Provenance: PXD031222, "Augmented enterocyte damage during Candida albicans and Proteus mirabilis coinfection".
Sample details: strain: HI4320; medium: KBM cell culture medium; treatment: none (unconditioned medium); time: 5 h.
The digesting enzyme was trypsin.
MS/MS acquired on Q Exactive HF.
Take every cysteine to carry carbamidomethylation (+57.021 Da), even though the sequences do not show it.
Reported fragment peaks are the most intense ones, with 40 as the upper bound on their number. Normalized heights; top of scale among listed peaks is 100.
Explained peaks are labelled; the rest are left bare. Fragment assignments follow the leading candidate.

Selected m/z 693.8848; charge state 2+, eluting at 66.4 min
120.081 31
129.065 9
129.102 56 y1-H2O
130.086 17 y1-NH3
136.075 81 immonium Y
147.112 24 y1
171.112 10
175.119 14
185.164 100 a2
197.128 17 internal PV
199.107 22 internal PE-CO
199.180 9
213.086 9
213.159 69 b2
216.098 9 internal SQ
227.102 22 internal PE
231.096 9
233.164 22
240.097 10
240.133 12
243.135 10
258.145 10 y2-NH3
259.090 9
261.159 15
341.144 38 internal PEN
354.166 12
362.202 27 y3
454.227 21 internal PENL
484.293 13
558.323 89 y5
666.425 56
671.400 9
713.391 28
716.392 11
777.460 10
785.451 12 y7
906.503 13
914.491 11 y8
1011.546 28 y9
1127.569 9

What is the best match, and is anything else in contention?
IVYPENLPVSQK
Confidence in the match: 99%
Runners-up: nothing close